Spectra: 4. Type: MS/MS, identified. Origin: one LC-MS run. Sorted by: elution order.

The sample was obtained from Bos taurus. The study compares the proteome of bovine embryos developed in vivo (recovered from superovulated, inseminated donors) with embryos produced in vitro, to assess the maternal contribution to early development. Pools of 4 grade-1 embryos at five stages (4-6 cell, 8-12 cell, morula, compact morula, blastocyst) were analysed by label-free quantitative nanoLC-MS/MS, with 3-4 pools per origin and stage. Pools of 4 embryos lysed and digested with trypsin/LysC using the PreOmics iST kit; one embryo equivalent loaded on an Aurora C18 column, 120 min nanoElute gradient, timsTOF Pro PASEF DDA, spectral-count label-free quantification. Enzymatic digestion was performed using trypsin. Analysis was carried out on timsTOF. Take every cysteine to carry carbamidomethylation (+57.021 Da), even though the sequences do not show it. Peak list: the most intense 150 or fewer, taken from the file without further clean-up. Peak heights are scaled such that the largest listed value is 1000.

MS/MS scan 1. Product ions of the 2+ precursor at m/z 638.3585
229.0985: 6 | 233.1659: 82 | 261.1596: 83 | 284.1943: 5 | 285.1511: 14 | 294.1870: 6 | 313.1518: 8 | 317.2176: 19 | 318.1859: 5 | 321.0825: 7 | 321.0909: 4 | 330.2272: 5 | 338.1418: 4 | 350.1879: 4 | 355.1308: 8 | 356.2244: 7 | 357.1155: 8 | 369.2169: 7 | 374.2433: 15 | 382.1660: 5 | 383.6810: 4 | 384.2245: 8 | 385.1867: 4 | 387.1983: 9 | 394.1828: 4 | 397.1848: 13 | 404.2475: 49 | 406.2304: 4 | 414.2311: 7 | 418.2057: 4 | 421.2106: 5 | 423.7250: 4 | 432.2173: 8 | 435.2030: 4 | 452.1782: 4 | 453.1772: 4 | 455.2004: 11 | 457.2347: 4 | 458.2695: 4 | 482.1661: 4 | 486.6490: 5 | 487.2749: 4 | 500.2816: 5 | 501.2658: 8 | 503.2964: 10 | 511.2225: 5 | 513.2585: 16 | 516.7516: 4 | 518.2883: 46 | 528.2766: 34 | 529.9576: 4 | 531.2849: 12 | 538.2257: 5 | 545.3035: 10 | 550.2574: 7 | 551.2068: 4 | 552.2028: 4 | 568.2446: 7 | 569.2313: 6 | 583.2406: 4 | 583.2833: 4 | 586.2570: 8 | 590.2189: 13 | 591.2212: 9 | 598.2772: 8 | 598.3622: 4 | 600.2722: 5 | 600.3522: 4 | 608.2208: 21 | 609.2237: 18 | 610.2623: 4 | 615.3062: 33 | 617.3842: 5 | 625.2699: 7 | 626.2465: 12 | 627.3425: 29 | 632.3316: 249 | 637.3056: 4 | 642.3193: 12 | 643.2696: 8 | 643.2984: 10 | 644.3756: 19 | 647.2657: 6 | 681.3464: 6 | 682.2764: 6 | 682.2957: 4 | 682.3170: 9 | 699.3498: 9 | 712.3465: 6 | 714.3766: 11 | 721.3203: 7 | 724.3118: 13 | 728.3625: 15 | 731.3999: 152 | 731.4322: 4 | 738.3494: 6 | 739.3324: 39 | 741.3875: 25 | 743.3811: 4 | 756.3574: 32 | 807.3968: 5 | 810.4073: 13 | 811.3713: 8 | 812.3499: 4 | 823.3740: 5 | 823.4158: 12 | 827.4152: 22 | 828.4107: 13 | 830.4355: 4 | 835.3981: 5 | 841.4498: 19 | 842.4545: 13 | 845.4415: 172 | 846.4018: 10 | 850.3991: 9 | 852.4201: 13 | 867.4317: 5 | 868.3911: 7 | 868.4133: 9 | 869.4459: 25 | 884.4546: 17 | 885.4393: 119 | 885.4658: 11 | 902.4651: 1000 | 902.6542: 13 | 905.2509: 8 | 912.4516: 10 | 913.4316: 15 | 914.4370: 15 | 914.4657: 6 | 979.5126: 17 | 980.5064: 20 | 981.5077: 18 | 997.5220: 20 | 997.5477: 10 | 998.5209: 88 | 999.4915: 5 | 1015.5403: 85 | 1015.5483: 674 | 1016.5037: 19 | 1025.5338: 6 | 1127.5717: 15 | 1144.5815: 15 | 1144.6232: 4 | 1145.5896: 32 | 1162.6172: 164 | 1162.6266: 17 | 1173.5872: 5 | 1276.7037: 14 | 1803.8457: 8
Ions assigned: [(317.2176, "y3+ +GLK"), (404.2475, "y4+ +S"), (518.2883, "y5+ +N"), (632.3316, "y6+ +N"), (731.3999, "y7+ +V"), (845.4415, "y8+ +N"), (902.4651, "y9+ +G"), (1015.5483, "y10+ +I"), (1162.6172, "y11+ +F"), (261.1596, "b2+ +IF"), (374.2433, "b3+ +I"), (545.3035, "b5+ +GN"), (644.3756, "b6+ +V"), (1016.5037, "b10+"), (500.2816, "y5-H2O+"), (501.2658, "y5-NH3+"), (615.3062, "y6-NH3+"), (714.3766, "y7-NH3+"), (884.4546, "y9-H2O+"), (885.4393, "y9-NH3+"), (997.5477, "y10-H2O+"), (998.5209, "y10-NH3+"), (1144.6232, "y11-H2O+"), (1145.5896, "y11-NH3+"), (528.2766, "b5-NH3+"), (627.3425, "b6-NH3+"), (741.3875, "b7-NH3+"), (999.4915, "b10-NH3+"), (233.1659, "a2+"), (384.2245, "internal IGNV"), (885.4658, "y9-H2O+ isotope")]
Matches: {"IFIGNVNNSGLK": "99%"}

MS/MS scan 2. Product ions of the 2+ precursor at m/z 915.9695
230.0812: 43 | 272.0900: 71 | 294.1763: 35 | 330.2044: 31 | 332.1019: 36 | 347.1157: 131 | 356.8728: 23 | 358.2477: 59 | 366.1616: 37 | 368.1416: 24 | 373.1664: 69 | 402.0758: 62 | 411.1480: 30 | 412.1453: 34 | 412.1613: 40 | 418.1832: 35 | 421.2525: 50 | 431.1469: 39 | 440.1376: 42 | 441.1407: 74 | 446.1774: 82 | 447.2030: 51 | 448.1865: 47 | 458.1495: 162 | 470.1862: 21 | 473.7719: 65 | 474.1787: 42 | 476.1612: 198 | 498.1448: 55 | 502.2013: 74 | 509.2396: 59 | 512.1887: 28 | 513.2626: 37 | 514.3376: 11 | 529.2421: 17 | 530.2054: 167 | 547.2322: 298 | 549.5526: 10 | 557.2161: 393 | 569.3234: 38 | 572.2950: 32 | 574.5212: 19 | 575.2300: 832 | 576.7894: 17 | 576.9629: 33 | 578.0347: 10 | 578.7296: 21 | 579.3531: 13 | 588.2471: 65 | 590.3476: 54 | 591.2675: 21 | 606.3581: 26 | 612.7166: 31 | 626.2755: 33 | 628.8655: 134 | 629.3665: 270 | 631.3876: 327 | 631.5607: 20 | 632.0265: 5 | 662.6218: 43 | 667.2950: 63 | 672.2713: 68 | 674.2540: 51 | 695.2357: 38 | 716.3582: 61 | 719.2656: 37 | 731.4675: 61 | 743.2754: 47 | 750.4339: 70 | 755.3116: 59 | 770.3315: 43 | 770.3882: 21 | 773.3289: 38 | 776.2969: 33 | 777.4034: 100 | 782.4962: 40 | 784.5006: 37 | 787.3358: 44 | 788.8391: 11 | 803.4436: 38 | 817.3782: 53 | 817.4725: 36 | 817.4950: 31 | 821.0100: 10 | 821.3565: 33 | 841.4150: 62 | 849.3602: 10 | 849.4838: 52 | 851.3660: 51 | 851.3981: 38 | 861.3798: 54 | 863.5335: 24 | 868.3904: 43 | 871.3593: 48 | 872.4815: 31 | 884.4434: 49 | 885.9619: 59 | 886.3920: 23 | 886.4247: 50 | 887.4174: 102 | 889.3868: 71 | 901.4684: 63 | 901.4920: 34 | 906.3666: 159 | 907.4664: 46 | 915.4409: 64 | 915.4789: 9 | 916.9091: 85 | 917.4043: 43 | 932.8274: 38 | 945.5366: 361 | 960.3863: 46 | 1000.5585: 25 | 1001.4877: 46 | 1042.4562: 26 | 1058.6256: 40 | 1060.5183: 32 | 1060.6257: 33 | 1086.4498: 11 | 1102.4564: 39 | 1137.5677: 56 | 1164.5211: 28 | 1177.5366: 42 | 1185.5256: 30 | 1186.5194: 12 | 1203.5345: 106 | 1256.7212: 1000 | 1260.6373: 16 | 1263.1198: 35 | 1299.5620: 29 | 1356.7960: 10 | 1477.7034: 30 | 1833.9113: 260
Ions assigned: [(945.5366, "y9+"), (1058.6256, "y10+ +L"), (1256.7212, "y12+ +PT"), (628.8655, "y12++"), (476.1612, "b5+"), (575.2300, "b6+ +V"), (773.3289, "b8+ +PT"), (458.1495, "b5-H2O+"), (557.2161, "b6-H2O+"), (755.3116, "b8-H2O+"), (547.2322, "a6+"), (907.4664, "precursor-NH3++")]
Matches: {"ESDSGVPTLPGYSAIPIK": "90%"}

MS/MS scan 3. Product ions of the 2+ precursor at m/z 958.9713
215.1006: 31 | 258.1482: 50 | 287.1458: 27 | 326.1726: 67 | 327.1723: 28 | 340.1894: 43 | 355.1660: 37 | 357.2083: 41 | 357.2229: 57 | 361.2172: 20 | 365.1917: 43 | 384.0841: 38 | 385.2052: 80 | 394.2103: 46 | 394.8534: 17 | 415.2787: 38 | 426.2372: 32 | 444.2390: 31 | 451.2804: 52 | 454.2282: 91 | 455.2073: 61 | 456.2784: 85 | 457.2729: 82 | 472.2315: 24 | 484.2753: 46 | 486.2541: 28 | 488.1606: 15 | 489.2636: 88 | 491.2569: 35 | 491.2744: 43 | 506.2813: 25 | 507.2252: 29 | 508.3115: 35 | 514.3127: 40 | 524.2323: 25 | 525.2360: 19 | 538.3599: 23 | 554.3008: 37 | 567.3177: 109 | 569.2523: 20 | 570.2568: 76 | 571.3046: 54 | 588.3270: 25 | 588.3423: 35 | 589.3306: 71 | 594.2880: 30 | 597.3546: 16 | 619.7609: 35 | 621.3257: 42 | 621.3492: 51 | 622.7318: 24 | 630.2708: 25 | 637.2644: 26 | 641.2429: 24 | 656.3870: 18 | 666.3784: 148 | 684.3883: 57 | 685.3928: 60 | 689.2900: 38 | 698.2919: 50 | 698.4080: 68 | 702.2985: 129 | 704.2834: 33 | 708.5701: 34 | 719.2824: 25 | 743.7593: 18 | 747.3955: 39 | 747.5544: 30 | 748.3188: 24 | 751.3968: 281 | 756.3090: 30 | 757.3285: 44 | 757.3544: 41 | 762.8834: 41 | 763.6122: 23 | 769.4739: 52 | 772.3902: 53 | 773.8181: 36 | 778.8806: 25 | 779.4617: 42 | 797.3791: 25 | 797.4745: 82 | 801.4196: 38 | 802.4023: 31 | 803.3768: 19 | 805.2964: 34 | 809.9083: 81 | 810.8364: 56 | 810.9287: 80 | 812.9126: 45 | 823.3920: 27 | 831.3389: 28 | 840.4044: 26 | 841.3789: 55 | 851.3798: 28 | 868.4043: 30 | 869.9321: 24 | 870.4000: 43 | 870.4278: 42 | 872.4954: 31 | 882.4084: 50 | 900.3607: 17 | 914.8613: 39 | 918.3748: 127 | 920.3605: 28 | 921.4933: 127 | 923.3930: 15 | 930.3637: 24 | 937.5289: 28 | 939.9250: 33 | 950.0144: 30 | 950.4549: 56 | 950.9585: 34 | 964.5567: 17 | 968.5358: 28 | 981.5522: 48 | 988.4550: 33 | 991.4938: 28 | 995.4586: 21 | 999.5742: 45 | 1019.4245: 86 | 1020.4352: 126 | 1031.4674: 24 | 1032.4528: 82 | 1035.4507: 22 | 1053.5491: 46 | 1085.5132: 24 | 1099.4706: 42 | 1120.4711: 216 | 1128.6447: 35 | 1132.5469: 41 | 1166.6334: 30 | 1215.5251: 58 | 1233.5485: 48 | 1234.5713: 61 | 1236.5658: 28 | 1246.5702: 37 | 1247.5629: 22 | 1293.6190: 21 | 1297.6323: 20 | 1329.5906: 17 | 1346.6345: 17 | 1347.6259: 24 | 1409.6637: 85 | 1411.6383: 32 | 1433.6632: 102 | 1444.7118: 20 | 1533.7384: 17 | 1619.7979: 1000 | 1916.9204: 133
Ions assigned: [(702.2985, "y6+"), (831.3389, "y7+ +E"), (918.3748, "y8+ +S"), (1019.4245, "y9+ +T"), (1120.4711, "y10+ +T"), (1233.5485, "y11+ +L"), (1346.6345, "y12+ +L"), (1433.6632, "y13+ +S"), (215.1006, "b2+ +VD"), (385.2052, "b4+ +GL"), (484.2753, "b5+ +V"), (571.3046, "b6+ +S"), (684.3883, "b7+ +L"), (797.4745, "b8+ +L"), (999.5742, "b10+ +TT"), (570.2568, "y5-NH3+"), (900.3607, "y8-H2O+"), (1215.5251, "y11-H2O+"), (1329.5906, "y12-NH3+"), (666.3784, "b7-H2O+"), (779.4617, "b8-H2O+"), (981.5522, "b10-H2O+"), (357.2083, "a4+"), (456.2784, "a5+"), (769.4739, "a8+"), (950.4549, "precursor-NH3++"), (1916.9204, "precursor+"), (950.9585, "precursor-NH3++ isotope")]
Matches: {"VDGLVSLLTTSEDADEPR": "99%"}

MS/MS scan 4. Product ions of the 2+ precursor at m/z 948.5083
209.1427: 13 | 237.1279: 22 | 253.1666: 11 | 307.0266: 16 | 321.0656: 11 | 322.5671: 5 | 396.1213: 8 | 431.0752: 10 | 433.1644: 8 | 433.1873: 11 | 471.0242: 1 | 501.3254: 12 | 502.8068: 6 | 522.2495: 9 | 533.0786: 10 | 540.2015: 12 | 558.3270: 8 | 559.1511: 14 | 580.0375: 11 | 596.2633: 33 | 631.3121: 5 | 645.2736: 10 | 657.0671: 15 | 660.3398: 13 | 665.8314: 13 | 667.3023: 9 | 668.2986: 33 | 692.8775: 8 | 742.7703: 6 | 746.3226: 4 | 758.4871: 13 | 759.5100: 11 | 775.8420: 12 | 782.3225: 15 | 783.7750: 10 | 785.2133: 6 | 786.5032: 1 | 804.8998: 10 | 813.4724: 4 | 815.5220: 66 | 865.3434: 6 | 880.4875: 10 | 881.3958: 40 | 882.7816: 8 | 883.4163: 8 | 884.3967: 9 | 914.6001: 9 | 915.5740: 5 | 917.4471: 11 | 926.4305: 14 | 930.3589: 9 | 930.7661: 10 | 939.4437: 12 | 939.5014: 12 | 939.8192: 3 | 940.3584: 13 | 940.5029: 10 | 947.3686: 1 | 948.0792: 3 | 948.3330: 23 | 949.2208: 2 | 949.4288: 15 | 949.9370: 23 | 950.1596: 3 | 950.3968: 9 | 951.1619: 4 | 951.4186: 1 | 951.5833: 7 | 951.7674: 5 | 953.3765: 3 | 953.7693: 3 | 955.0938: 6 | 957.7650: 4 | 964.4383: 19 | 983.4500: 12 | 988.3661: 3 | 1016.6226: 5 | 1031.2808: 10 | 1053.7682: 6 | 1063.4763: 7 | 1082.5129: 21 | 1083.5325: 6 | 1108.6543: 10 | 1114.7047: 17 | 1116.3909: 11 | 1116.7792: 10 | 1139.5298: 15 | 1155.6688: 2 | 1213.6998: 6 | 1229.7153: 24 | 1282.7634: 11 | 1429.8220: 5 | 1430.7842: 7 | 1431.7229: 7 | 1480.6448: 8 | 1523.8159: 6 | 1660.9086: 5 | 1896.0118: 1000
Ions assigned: [(758.4871, "y6+"), (1114.7047, "y10+"), (1229.7153, "y11+ +D"), (596.2633, "b5+"), (667.3023, "b6+ +A"), (782.3225, "b7+ +D"), (881.3958, "b8+ +V"), (804.8998, "b15++"), (964.4383, "b9-H2O+"), (665.8314, "b13-H2O++"), (939.5014, "precursor-H2O++"), (1896.0118, "precursor+")]
Matches: {"HVTEEADVTVGPLIFLR": "90%"}